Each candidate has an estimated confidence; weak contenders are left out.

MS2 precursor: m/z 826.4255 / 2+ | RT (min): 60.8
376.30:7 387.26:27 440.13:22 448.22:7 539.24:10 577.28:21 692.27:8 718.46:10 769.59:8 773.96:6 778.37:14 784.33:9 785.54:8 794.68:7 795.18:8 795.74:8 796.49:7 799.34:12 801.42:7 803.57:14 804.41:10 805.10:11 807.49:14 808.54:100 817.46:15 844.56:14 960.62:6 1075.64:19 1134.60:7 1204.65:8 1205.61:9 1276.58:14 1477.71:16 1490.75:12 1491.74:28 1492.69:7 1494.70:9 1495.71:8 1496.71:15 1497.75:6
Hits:
* (+304.21)-AAATVIEDETGDR (prob. 99%)
Mods: a TMTpro tag on the N-terminus | Chemical formula: C62[13C]7H115N17[15N]2O27 | Calculated mass: 1650.8385 Da | Precursor error: -1.3 ppm | Share of listed intensity explained: 29% | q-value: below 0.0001 | Taxon: Streptomyces formicae | Measured neutral mass: 1650.836 Da | Order taken from the database: T4-V5, I6-E7, T10-D12
Fragment matches: y5 = 577.28, b8 = 1075.64, b12 = 1477.71, precursor-H2O²⁺ = 817.46, a6 = 803.57, y12 = 1276.58, b5 = 718.46, y11 = 1205.61, y6 = 692.27, b9 = 1204.65, y10 = 1134.60, y4 = 448.22, b1 = 376.30, b7 = 960.62

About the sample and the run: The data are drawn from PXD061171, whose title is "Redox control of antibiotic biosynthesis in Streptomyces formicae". The sample under study is from Streptomyces formicae. Recorded for this sample: material: whole-cell biomass; medium: SFM agar; time: 5 days growth. The digesting enzyme was trypsin. The instrument in this experiment was Orbitrap Eclipse; ions were fragmented by CID. MS2 resolution: low (0.5 m/z tolerance).